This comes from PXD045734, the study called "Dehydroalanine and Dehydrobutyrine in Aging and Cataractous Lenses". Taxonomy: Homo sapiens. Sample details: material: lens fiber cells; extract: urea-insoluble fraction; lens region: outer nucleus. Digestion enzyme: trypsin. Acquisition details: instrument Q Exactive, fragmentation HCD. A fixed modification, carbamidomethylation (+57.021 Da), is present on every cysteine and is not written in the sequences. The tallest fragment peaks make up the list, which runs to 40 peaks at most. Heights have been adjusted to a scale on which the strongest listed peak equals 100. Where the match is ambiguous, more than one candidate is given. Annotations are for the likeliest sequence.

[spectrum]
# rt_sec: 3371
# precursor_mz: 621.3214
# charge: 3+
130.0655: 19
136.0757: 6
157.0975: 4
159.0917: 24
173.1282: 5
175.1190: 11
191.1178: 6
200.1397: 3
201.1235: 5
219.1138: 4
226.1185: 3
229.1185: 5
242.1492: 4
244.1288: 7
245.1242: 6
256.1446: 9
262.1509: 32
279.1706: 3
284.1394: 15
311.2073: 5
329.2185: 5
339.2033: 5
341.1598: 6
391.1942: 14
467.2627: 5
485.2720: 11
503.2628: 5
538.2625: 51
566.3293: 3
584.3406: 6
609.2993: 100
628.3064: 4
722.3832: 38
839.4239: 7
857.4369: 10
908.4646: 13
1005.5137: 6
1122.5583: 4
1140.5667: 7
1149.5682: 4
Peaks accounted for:
- y1, 175.1190
- y2, 262.1509
- y3, 391.1942
- y4, 538.2625
- y5, 609.2993
- y6, 722.3832
- y7, 908.4646
- y8, 1005.5137
- y8(2+), 503.2628
- y10, 1149.5682
- b2, 157.0975
- b3, 244.1288
- b5, 485.2720
- b6, 584.3406
- b9, 857.4369
- b11, 1140.5667
- y2-NH3, 245.1242
- b3-H2O, 226.1185
- b4-H2O, 339.2033
- b5-H2O, 467.2627
- b6-H2O, 566.3293
- b9-H2O, 839.4239
- b11-H2O, 1122.5583
- int(SI-CO), 173.1282
- int(AF-CO), 191.1178
- int(SI), 201.1235
- int(AF), 219.1138
- int(VE), 229.1185
- int(IQ), 242.1492
- int(PW-CO), 256.1446
- int(PW), 284.1394
- int(GPW), 341.1598
- W immonium, 159.0917
Hits: {"VGSIQVESGPWLAFESR": "99%"}
Modified residues: none | Chemical formula: C84H128N22O26 | Explained intensity: 90% | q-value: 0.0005 | Source protein: Beta-crystallin B3 (CRYBB3, P26998) | Order not shown by the fragments: V1-G2, I4-Q5, S8-G9